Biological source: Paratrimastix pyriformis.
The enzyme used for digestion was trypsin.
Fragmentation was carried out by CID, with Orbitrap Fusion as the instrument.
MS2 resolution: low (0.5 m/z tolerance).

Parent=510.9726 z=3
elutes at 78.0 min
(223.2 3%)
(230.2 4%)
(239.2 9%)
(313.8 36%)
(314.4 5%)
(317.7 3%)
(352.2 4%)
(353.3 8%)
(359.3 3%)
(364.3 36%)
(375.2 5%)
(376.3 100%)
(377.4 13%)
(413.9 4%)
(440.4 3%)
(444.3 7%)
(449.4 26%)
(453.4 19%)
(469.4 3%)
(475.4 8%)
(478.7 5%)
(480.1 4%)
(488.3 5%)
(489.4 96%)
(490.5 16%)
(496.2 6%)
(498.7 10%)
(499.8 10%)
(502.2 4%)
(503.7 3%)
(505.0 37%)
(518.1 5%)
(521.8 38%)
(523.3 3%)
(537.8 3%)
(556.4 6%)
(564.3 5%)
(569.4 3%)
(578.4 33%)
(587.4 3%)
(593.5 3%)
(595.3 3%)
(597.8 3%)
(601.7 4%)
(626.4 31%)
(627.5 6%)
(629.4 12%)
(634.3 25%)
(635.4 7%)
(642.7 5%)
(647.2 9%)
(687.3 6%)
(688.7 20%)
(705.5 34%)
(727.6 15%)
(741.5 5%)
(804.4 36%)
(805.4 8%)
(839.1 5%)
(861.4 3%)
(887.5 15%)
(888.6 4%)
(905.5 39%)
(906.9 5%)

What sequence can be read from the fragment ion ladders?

Precursor record: m/z 510.9726 | charge 3+ | neutral mass 1529.896 Da.

For the y series, read from the C-terminus and start from water plus a proton (19.018):
y1 376.3: +357.3 = K(+229.16)
y2 489.4: +113.1 = L/I
y3 626.4: +137.0 = H
y4 727.6: +101.2 = T
Last y ion to MH+: 803.3 = a gap of unknown composition

b series (read from the N-terminus; start 1.007, a proton):
b? 634.3: +633.3 = a gap of unknown composition
b? 705.5: +71.2 = A
b? 804.4: +98.9 = V
b? 905.5: +101.1 = T
Remainder from the last b ion to MH+ minus water: 607.4 = a gap of unknown composition

Putting the steps together: [633.3 Da]AVTHLK[+229.1629]. This is not a full sequence. L stands for leucine or isoleucine, which have the same mass.

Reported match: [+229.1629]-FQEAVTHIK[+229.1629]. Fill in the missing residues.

[+229.1629]-FQE weighs 633.333, for the gap of 633.3.
The peptide's calculated mass is 1529.897 Da.

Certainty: 99%
Explained peaks:
313.8  y3^2+
353.3  b4^2+
359.3  y1-NH3
364.3  y4^2+
376.3  y1
413.9  y5^2+
449.4  y6^2+
453.4  b6^2+
488.3  b2-NH3
489.4  y2
490.5  y2 13C
521.8  b7^2+
626.4  y3
627.5  y3 13C
634.3  b3
635.4  b3 13C
705.5  b4
727.6  y4
804.4  b5
805.4  b5 13C
887.5  b6-H2O
888.6  b6-H2O 13C
905.5  b6